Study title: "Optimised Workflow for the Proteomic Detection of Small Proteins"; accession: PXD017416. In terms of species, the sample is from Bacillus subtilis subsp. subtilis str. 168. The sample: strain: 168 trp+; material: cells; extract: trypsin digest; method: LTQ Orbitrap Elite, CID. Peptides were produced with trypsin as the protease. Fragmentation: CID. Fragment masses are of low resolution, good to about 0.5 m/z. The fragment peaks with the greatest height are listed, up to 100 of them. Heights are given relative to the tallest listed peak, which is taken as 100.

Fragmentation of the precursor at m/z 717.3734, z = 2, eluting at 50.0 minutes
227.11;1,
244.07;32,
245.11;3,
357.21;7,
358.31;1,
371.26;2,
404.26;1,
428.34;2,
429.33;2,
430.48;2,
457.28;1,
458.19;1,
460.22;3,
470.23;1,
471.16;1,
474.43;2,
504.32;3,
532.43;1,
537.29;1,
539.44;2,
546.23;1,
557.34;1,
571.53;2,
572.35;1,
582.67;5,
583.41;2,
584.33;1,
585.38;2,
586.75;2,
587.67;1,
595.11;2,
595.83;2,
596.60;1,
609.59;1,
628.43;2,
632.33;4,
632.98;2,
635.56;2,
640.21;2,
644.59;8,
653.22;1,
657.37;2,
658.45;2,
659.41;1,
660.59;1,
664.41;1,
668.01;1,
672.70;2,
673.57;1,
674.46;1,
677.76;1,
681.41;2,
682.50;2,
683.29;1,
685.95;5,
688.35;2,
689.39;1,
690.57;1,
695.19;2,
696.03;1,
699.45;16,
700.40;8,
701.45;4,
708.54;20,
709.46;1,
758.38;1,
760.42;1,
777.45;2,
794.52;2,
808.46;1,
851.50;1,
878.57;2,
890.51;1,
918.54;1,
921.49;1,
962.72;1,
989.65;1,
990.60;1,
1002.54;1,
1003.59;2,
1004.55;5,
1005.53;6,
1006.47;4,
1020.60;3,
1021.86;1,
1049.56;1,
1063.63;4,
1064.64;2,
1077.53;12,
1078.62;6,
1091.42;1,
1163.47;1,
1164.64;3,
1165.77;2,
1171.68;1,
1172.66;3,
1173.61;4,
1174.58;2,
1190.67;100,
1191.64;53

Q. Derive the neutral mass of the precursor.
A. Subtract 1.00728 from the m/z and multiply the result by 2: 1432.732 Da.

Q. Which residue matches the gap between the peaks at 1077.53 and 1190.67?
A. Taking the difference yields 113.14, in agreement with leucine or isoleucine (L/I), residue mass 113.08.

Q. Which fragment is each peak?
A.
y2	244.07
y3	357.21
y8	878.57
y10	1063.63
y11	1164.64
y12 2+	632.33
b11	1077.53
b12	1190.67
b13 2+	644.59
b12-H2O	1172.66
b12-NH3	1173.61
p-H2O 2+	708.54
y3 iso1	358.31
y10 iso1	1064.64
b11 iso1	1078.62
y11 iso1	1165.77
b12-NH3 iso1	1174.58
b12 iso1	1191.64

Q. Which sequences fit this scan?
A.
* VAVTGQTHGPELPQ (99%)

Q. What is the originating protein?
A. Glutamate--tRNA ligase (gltX, P22250), residues 453 to 466.

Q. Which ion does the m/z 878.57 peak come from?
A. m/z 878.57 corresponds to y8, i.e. the last 8 residues (THGPELPQ), charge 1+.

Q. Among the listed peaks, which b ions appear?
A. b11, b12 and b13.

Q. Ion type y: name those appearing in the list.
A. y2, y3, y8, y10, y11 and y12.